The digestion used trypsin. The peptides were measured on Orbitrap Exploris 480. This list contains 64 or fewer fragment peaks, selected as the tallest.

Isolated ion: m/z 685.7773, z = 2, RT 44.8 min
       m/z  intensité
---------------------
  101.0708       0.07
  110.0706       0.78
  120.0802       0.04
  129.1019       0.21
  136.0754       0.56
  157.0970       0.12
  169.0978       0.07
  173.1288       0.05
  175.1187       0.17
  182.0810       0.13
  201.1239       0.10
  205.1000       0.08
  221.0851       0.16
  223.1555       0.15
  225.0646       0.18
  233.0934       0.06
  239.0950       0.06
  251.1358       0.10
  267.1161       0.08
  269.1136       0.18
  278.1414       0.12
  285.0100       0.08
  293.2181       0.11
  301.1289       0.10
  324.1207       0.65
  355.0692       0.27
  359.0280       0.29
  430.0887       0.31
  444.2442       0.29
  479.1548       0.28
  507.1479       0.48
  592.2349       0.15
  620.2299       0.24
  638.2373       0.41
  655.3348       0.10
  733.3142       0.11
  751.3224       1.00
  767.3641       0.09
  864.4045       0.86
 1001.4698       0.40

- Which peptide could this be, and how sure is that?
  GC[Methylthio]YHILAQDC[Methylthio]R 0.99

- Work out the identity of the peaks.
  Imm-Q 101.0708
Imm-H 110.0706
Imm-Y 136.0754
y1 175.1187
internal-YH 301.1289
a4 479.1548
b4 507.1479
a5 592.2349
b5 620.2299
y5 638.2373
b6 733.3142
y6 751.3224
y7 864.4045
y8 1001.4698

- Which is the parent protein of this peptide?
  Vitellogenin (EOD39_13742, A0A662YPA3, Acipenser ruthenus), residues 1283 to 1293; it is shared, with other genes numbering 2.

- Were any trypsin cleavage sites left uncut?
  It has none.

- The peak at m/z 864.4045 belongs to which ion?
  The ion y7 gives the peak at m/z 864.4045; it corresponds to the last 7 residues (ILAQDCR), charge 1+.

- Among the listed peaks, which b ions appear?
  b4, b5 and b6.